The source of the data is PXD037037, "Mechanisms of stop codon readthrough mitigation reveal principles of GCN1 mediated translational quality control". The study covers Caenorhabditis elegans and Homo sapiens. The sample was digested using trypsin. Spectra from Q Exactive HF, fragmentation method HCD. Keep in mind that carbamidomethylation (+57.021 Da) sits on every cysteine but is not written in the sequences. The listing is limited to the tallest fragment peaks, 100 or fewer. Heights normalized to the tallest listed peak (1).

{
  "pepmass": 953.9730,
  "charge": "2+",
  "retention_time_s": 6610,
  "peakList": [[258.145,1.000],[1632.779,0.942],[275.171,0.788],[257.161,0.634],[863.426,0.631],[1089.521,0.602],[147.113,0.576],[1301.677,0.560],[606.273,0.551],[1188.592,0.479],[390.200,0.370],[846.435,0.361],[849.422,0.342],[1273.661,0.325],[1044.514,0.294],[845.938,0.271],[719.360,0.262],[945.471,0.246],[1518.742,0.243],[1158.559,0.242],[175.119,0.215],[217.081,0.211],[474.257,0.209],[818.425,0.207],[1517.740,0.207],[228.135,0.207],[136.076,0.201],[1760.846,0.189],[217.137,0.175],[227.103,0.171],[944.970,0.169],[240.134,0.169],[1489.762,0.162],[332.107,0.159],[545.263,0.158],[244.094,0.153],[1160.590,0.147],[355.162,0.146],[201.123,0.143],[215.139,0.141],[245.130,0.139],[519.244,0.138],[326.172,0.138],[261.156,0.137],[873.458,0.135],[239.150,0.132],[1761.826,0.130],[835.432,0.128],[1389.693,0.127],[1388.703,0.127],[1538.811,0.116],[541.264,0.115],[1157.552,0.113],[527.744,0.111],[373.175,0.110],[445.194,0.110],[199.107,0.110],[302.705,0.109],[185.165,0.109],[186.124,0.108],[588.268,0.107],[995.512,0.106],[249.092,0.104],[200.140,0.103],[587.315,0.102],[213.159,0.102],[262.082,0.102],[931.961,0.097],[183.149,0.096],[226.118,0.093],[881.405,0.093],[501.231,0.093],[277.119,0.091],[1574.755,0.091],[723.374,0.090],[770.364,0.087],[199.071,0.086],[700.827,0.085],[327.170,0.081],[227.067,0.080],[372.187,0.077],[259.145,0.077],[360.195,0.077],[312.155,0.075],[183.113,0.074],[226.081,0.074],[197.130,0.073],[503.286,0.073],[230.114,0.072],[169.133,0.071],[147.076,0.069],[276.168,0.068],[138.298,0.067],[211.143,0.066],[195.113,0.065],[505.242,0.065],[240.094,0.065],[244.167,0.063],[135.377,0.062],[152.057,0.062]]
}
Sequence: TDLTRFEPEVLSEDQK (99%)
PTMs: none | Molecular formula: C82H131N21O31 | Precursor mass error: -0.3 ppm | Explained intensity: 68% | Cleavages seen: 10 of 15 | Species: Caenorhabditis elegans | Order taken from the database: T1-D2, L3-R5, F6-E7, P8-E9
Peak assignments:
* 147.113 = y(1)
* 275.171 = y(2)
* 390.200 = y(3)
* 519.244 = y(4)
* 606.273 = y(5)
* 719.360 = y(6)
* 818.425 = y(7)
* 1044.514 = y(9)
* 845.938 = y(14)^2+
* 217.081 = b(2)
* 587.315 = b(5)
* 863.426 = b(7)
* 1089.521 = b(9)
* 545.263 = b(9)^2+
* 1188.592 = b(10)
* 1301.677 = b(11)
* 1388.703 = b(12)
* 1517.740 = b(13)
* 1632.779 = b(14)
* 1760.846 = b(15)
* 257.161 = y(2)-H2O
* 258.145 = y(2)-NH3
* 372.187 = y(3)-H2O
* 373.175 = y(3)-NH3
* 501.231 = y(4)-H2O
* 588.268 = y(5)-H2O
* 199.071 = b(2)-H2O
* 312.155 = b(3)-H2O
* 835.432 = a(7)
* 1160.590 = a(10)
* 1489.762 = a(13)
* 944.970 = p-H2O^2+
* 945.471 = p-NH3^2+
* 183.113 = internal LS-H2O
* 185.165 = internal VL-CO
* 197.130 = internal LT-H2O
* 199.107 = internal EP-CO
* 201.123 = internal LS
* 213.159 = internal VL
* 215.139 = internal LT
* 227.103 = internal EP
* 244.094 = internal DQ
* 277.119 = internal FE
* 326.172 = internal PEV
* 332.107 = internal SED
* 445.194 = internal LSED
* 846.435 = y(14)^2+ iso1
* 1518.742 = b(13) iso1